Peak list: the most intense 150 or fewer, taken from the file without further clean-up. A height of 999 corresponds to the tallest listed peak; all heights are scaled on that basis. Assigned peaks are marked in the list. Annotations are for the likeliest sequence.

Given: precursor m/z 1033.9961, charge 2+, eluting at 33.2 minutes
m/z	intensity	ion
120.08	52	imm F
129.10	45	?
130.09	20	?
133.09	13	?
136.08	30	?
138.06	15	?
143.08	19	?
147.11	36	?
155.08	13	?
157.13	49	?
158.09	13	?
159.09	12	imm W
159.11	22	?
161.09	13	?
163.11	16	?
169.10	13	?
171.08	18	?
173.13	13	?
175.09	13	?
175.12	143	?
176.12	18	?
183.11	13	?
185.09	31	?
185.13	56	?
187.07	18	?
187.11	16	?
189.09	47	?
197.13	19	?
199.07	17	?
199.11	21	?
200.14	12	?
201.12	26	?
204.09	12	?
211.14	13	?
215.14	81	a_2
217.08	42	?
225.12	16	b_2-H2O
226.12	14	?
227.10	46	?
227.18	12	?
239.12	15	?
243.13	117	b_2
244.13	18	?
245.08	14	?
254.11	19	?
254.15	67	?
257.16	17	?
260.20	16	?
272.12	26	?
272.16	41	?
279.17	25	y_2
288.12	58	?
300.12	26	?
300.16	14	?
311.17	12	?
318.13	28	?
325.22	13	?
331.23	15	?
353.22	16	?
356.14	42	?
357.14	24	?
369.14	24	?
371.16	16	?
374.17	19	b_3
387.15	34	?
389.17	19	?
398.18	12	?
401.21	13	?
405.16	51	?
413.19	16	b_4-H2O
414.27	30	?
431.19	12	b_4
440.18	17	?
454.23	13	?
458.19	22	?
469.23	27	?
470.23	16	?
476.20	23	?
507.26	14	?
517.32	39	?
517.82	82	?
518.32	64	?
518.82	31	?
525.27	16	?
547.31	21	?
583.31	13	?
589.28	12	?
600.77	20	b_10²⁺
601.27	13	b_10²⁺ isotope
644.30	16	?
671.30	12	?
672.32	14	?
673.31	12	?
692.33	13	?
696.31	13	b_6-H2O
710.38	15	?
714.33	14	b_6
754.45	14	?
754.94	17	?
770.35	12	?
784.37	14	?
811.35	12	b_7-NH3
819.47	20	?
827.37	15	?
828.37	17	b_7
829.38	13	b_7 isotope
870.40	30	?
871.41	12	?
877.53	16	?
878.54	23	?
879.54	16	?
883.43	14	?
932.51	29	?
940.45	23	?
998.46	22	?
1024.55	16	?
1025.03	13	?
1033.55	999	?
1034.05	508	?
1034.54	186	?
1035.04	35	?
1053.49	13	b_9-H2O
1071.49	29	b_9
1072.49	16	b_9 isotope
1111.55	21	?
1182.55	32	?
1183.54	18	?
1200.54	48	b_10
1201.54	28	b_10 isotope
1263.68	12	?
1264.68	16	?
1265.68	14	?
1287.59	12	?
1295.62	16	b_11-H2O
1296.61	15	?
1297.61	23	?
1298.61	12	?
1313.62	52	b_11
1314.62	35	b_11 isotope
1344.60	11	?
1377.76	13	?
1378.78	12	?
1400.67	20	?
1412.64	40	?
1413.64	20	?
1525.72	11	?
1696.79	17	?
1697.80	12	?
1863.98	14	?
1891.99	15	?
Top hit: ELMGPWNKDEISTTDAIF (almost certain, 99%)
Modified residues: none
Share of listed intensity explained: 13%
Backbone bonds with an ion: 9 of 17
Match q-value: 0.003
Cleavage: one end was not made by the enzyme

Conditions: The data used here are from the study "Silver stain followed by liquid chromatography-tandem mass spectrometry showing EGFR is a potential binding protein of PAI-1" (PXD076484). The material is from Homo sapiens. Sample conditions: strain: Panc-1; material: pancreatic ductal adenocarcinoma cells; treatment: pull-down with bait Flag-PAI-1; extract: anti-Flag immunoprecipitate. Protease for the digest: trypsin. These are HCD spectra acquired on Q Exactive Plus.